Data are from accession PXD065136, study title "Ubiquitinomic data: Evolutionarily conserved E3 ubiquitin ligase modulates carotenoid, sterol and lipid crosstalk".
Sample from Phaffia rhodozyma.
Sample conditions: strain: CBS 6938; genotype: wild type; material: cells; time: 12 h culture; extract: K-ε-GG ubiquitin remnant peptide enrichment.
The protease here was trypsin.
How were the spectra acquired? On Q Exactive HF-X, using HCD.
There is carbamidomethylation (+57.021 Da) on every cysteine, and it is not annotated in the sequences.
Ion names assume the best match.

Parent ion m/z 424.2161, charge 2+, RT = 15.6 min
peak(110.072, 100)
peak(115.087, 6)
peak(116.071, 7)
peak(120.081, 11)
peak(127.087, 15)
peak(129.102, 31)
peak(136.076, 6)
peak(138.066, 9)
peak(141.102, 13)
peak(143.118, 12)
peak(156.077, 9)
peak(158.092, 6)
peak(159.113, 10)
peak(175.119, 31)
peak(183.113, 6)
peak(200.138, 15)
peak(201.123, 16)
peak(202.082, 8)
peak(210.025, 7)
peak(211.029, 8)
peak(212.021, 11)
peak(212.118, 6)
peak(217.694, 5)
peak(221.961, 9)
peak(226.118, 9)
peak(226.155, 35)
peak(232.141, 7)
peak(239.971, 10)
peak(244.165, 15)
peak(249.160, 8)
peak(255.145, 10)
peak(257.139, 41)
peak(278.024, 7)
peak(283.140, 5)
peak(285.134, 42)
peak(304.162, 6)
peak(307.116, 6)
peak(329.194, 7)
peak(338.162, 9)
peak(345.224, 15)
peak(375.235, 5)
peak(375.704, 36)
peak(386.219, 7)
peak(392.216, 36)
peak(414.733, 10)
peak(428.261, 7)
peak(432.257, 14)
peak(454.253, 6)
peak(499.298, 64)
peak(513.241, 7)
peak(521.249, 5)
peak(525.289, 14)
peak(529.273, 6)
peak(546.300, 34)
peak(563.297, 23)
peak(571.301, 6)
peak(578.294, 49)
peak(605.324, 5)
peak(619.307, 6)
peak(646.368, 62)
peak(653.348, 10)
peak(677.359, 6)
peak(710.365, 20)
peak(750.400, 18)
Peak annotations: 175.119 (y1+ +R) | 563.297 (y5+) | 710.365 (y6+ +F) | 285.134 (b2+ +HF) | 158.092 (y1-NH3+) | 329.194 (y3-CH4SO+) | 428.261 (y4-CH4SO+) | 499.298 (y5-CH4SO+) | 646.368 (y6-CH4SO+) | 338.162 (b3-H2O+) | 257.139 (a2+) | 392.216 (precursor-CH4SO++) | 110.072 (immonium H) | 120.081 (immonium F)
Best hit: HFAVAM(+15.99)R
Probability correct: 95%
Lower-ranked matches: nothing close
PTMs: oxidation on M6
Molecular formula: C37H58N12O9S
Calculated monoisotopic mass: 846.4170 Da
Cleavages seen: 3 of 6
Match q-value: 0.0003
From protein: Ribosomal protein S21 (A0A0F7SNP2)
Neutral mass: 846.418 Da
Order not fixed by the main ion series: A3-M6